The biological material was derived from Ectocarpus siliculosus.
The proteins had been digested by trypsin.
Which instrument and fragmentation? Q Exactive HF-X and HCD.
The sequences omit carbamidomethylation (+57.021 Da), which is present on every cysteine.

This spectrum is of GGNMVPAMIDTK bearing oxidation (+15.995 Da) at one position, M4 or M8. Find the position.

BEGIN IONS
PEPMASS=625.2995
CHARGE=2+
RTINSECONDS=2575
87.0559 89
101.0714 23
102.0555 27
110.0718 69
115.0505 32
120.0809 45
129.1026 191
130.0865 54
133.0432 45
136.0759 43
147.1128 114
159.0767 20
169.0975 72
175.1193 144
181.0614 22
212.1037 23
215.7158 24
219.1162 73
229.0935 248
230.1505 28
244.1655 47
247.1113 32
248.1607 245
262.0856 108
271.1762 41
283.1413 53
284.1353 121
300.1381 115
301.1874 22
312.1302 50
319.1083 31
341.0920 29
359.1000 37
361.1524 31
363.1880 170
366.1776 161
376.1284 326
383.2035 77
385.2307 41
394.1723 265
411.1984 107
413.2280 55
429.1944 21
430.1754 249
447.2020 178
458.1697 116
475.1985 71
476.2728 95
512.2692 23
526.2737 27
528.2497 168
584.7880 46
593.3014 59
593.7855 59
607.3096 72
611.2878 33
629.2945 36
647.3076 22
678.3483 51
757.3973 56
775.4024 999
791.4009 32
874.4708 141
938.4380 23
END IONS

The fragment evidence, b4 at 376.1284, y7 at 775.4024 and y8 at 874.4708, agrees with M4 but not with M8. It sits on M4: GGNM(ox)VPAMIDTK.

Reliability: 99%
Explained peaks: 147.1128 [y1] | 248.1607 [y2] | 363.1880 [y3] | 476.2728 [y4] | 607.3096 [y5] | 678.3483 [y6] | 775.4024 [y7] | 874.4708 [y8] | 115.0505 [b2] | 229.0935 [b3] | 376.1284 [b4] | 475.1985 [b5] | 129.1026 [y1-H2O] | 130.0865 [y1-NH3] | 230.1505 [y2-H2O] | 757.3973 [y7-H2O] | 312.1302 [b4-CH4SO] | 359.1000 [b4-NH3] | 411.1984 [b5-CH4SO] | 458.1697 [b5-NH3] | 938.4380 [b10-CH4SO] | 87.0559 [a2] | 447.2020 [a5] | 593.3014 [precursor-CH4SO^2] | 169.0975 [internal-PA] | 219.1162 [internal-M(ox)V-CO] | 247.1113 [internal-M(ox)V] | 262.0856 [internal-NM(ox)] | 300.1381 [internal-PAM] | 319.1083 [internal-GNM(ox)] | 361.1524 [internal-NM(ox)V] | 528.2497 [internal-PAMID] | 629.2945 [internal-PAMIDT]